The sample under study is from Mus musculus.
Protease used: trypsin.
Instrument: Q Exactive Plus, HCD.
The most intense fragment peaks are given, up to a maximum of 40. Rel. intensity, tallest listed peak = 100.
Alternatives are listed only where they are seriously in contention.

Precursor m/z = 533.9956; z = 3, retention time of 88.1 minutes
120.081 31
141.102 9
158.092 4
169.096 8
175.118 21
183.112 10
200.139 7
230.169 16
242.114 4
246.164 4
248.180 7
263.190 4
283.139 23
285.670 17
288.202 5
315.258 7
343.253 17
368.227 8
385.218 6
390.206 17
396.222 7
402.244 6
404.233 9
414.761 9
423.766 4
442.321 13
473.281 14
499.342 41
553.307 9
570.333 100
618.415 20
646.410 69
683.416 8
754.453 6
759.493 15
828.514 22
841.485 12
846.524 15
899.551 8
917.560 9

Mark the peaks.
immonium F: 120.081
int. PA-CO: 141.102
y1-NH3: 158.092
int. PA: 169.096
y1: 175.118
tag ion: 230.169
int. PAN: 283.139
y5(2+): 285.670
y2: 288.202
a1: 315.258
b1: 343.253
y3-NH3: 385.218
int. IPAN: 396.222
y3: 402.244
b2: 442.321
y4: 473.281
b3: 499.342
y5-NH3: 553.307
y5: 570.333
a4: 618.415
b4: 646.410
y6: 683.416
y7: 754.453
b5: 759.493
b6-H2O: 828.514
y8: 841.485
b6: 846.524
b7-H2O: 899.551
b7: 917.560

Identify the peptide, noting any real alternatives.
1) [TMT6plex]-LVGFISAIPANIR (confident)

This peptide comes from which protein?
Glycylpeptide N-tetradecanoyltransferase 2 (Nmt2, O70311), residues 255 to 267.